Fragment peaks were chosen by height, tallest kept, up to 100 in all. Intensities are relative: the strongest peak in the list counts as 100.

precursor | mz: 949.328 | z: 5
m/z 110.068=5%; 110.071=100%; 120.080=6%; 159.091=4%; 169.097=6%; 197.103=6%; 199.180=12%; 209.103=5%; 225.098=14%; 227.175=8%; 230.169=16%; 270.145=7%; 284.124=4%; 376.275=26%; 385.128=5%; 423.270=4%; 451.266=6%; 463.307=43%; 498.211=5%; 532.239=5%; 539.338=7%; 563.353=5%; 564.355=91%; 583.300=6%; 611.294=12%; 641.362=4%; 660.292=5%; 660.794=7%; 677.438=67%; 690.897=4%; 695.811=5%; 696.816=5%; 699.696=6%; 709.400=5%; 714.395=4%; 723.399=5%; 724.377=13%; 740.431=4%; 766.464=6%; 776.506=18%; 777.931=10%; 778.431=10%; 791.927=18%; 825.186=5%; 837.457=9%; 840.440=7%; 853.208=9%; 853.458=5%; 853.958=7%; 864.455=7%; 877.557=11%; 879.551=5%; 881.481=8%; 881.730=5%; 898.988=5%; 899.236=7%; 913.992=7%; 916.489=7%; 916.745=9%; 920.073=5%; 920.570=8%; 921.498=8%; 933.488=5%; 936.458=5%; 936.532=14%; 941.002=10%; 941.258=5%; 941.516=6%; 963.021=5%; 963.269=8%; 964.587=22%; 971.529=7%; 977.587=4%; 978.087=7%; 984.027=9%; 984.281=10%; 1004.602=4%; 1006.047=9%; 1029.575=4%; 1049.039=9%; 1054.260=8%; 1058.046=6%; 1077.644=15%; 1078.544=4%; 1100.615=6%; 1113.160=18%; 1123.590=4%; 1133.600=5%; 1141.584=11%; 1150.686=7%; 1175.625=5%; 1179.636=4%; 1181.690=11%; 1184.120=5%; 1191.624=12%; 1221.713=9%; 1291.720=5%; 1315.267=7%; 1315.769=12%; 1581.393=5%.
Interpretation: LLSHC[Carbamidomethyl]LLVTLASHHPADFTPAVHASLDK[TMT6plex]FLASVSTVLTSK[TMT6plex]
Certainty: 50%
Competing matches: LLSHC[Carbamidomethyl]LLVTLASHHPADFTPAVHASLDK[TMT6plex]FIASVSTVLTSK[TMT6plex] (50%)
Explained peaks, assuming the first:
376.275,y1 +K[TMT6plex]
463.307,y2 +S
564.355,y3 +T
677.438,y4 +L
776.506,y5 +V
877.557,y6 +T
964.587,y7 +S
920.073,y13^2
977.587,y14^2 +D
1077.644,y16^2 +SL
1113.160,y17^2 +A
1181.690,y18^2 +H
1315.267,y21^2 +PAV
1054.260,y26^3
227.175,b2 +LL
451.266,b4 +SH
611.294,b5 +C[Carbamidomethyl]
724.377,b6 +L
837.457,b7 +L
936.532,b8 +V
723.399,b13^2
791.927,b14^2 +H
933.488,b17^2 +PAD
1141.584,b21^2
714.395,b13-H2O^2
199.180,a2
423.270,a4
583.300,a5
169.097,int(PA)
197.103,int(SH-CO)
209.103,int(HA)
225.098,int(SH)
270.145,int(TPA)
284.124,int(PAD)
385.128,int(SHC[Carbamidomethyl])
498.211,int(LSHC[Carbamidomethyl])
532.239,int(PADFT)
110.071,imm H
120.080,imm F
230.169,cleaved tag
920.570,y13^2 13C
978.087,y14^2 13C
1315.769,y21^2 13C

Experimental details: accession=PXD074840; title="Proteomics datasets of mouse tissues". Taxonomy: Mus musculus. The sample: strain: C57BL/6N; sex: male and female mixed in TMT set. The protease used was trypsin. Acquired on Orbitrap Exploris 240 with HCD.